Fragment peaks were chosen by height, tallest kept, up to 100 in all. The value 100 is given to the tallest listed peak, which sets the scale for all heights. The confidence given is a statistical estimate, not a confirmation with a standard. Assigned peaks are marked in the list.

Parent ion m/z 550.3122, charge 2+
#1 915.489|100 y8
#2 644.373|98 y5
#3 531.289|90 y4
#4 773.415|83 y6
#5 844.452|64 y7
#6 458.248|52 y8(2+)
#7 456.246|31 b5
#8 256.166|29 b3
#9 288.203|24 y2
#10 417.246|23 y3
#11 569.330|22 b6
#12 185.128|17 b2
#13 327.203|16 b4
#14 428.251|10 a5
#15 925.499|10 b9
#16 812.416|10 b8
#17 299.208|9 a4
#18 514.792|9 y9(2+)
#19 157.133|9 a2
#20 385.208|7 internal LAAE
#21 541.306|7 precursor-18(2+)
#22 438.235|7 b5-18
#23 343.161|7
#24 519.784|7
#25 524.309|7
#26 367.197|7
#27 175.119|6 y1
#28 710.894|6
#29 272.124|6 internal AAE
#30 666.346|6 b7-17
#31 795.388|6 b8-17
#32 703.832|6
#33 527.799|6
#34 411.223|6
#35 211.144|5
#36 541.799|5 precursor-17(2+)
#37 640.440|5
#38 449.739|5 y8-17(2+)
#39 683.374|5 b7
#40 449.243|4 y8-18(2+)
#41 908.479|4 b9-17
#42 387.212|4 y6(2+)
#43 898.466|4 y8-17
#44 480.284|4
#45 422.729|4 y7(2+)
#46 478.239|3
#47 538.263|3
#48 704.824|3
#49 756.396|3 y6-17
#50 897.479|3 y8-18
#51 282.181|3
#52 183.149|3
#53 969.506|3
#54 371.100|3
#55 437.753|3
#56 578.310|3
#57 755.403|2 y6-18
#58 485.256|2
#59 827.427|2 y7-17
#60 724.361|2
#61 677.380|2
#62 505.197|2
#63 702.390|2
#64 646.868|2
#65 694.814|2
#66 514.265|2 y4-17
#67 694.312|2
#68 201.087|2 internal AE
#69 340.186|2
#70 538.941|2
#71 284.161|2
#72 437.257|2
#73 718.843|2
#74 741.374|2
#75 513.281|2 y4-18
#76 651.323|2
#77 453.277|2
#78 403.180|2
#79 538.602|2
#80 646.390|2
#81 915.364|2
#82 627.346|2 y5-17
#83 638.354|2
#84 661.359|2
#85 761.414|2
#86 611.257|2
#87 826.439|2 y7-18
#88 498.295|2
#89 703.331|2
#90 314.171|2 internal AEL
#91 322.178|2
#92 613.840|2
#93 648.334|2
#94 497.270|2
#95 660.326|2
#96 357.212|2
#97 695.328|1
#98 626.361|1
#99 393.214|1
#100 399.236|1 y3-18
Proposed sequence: ALAAELNQ[Deamidated]LR 99%
Theoretical neutral mass: 1098.6033 Da
Intensity explained: 84%
Bond coverage: 9 of 9
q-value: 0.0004
Protein match: Glial fibrillary acidic protein (GFAP, P14136)
Protein positions: 96-105

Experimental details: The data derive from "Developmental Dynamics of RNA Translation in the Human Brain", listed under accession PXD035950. The biological material was derived from Homo sapiens. Sample conditions: material: cerebral cortex; time: adult. The digest was prepared with trypsin. MS instrument: LTQ Orbitrap Velos | fragmentation: CID.